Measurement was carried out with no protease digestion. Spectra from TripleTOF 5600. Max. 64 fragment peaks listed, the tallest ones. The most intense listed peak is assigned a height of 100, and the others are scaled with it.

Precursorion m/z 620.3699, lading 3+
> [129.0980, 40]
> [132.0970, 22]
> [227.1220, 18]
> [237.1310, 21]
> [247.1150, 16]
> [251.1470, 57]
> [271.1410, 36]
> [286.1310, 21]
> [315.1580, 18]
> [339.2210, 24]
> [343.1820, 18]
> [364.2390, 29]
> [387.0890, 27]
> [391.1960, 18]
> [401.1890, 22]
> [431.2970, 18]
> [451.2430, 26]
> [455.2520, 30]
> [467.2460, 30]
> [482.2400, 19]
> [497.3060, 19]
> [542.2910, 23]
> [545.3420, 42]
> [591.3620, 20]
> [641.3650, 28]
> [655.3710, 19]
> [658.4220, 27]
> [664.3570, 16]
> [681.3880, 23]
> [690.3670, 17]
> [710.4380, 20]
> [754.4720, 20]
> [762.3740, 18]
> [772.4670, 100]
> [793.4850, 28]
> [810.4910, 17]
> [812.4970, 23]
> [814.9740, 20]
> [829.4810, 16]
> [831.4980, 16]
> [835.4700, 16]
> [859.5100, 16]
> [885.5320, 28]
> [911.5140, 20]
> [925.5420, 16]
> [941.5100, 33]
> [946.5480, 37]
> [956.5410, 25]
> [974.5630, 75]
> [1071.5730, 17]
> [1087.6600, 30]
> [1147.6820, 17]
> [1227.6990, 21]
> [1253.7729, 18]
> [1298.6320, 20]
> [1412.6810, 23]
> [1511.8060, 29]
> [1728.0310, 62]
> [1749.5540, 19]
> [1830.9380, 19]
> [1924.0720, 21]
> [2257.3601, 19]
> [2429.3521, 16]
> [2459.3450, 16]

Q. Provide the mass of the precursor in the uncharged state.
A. 1858.088 Da [(m/z − 1.00728) × 3].

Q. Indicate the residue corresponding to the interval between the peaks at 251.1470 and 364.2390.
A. Here the gap is 113.0920, a match for leucine or isoleucine (L/I) with its residue mass of 113.0841.

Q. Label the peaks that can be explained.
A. 132.0970 [y1] | 251.1470 [b2] | 364.2390 [b3] | 545.3420 [y5] | 641.3650 [y6-NH3] | 658.4220 [y6] | 710.4380 [b6] | 754.4720 [y7-H2O] | 772.4670 [y7] | 793.4850 [b7-H2O] | 814.9740 [b14++] | 885.5320 [y8] | 956.5410 [b8-H2O] | 974.5630 [b8] | 1087.6600 [b9] | 1728.0310 [b15]

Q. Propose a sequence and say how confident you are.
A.
- LHLKAFTYINLDKAVL, secure

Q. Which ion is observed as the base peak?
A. m/z 772.4670 is y7: the last 7 residues (NLDKAVL), charge 1+.

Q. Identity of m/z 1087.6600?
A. Identity of m/z 1087.6600: b9 - the first 9 residues (LHLKAFTYI), charge 1+.

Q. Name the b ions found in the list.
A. b2, b3, b6, b8, b9, b14 and b15.

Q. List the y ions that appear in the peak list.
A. y1, y5, y6, y7 and y8.